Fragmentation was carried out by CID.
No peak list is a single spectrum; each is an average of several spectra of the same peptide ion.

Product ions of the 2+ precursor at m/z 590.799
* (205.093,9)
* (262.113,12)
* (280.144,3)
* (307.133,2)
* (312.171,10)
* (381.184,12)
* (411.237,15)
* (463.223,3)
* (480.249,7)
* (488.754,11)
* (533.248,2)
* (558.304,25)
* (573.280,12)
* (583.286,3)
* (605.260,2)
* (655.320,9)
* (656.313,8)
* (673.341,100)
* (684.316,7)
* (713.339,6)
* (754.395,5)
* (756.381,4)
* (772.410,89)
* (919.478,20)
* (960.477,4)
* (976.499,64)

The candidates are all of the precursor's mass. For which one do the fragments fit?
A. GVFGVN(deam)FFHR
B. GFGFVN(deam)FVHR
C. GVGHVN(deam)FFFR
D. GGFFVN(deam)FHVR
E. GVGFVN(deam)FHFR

Option B. Matching the b and y ions to the spectrum gives 1 for A, 10 for B, 0 for C, 6 for D and 0 for E.

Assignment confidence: 99%
Matched peaks: b2 (205.093); b3 (262.113); y2 (312.171); y3 (411.237); y8-NH3++ (480.249); y8++ (488.754); y4 (558.304); b6-H2O (605.260); y5-NH3 (656.313); y5 (673.341); y6 (772.410); y7 (919.478); y8 (976.499)